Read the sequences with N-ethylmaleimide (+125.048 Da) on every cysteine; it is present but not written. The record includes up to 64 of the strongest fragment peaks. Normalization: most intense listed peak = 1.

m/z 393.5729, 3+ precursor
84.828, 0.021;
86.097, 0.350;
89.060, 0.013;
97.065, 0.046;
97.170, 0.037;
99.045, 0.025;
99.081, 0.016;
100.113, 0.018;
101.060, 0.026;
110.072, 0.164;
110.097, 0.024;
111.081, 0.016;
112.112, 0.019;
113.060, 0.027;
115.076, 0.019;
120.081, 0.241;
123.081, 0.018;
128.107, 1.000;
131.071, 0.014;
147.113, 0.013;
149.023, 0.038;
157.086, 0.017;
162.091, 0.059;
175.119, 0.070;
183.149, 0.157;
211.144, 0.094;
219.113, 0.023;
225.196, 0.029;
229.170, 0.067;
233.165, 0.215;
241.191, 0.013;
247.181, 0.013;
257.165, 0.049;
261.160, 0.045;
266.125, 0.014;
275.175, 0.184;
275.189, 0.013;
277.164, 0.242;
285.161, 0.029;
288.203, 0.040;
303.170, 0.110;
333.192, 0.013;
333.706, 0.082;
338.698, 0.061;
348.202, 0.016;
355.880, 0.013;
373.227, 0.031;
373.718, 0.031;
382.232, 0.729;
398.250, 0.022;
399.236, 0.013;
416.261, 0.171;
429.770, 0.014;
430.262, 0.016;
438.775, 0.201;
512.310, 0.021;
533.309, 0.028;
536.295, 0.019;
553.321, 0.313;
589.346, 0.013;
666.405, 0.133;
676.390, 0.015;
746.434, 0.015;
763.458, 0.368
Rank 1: (+42.01)-LFLPLHQLR (prob. 85%)
Chemical formula: C57H91N15O12
Calculated mass: 1177.6972 Da
Mass error: -0.2 ppm
Matched intensity: 83%
Backbone bonds with an ion: 7 of 8
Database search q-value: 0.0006
Observed mass: 1177.697 Da
Order not fixed by the main ion series: L3-P4
Fragment matches: 86.097 immonium L/I; 110.072 immonium H; 120.081 immonium F; 128.107 a1; 175.119 y1; 183.149 LP-28 internal; 211.144 LP internal; 233.165 FL-28 internal; 261.160 FL internal; 266.125 HQ internal; 275.175 a2; 277.164 y4^2+; 285.161 b2-18; 288.203 y2; 303.170 b2; 333.706 y5^2+; 348.202 PLH internal; 373.227 b6-18^2+; 373.718 y6-17^2+; 382.232 b6^2+; 398.250 y3-18; 399.236 y3-17; 430.262 y7-17^2+; 438.775 y7^2+; 512.310 y8^2+; 536.295 y4-17; 553.321 y4; 589.346 PLHQL internal; 666.405 y5; 746.434 y6-17; 763.458 b6

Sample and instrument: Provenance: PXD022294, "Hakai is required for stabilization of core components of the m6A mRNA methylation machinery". Species sampled: Drosophila melanogaster. Protein digestion was performed with trypsin. Acquisition details: instrument Q Exactive Plus, fragmentation HCD.